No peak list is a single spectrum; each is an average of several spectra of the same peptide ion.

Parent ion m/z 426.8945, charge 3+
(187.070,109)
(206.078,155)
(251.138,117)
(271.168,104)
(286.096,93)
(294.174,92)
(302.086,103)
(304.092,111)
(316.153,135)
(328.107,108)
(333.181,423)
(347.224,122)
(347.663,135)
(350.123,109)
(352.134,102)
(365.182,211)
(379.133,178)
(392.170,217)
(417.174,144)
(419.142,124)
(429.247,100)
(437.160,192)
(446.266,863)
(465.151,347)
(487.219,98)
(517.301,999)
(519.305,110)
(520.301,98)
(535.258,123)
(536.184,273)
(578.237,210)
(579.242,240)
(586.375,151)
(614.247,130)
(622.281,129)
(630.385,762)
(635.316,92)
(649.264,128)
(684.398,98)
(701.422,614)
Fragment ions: 333.181 y3 +SAR | 446.266 y4 +L | 517.301 y5 +A | 630.385 y6 +L | 701.422 y7 +A | 187.070 b2 +DA | 465.151 b4 +DY | 578.237 b5 +I | 649.264 b6 +A | 316.153 y3-NH3 | 429.247 y4-NH3 | 684.398 y7-NH3 | 437.160 a4 | 392.170 internal DYI
ID: DADYIALALSAR (0.99)
PTMs: none
Formula: C56H91N15O19
Monoisotopic mass: 1277.6616 Da
Matched intensity: 60%
Bond coverage: 7 of 11
Residues the ladder does not order: D1-A2, D3-Y4, S10-R12

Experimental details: Species of origin: Zea mays. Fragmentation | CID.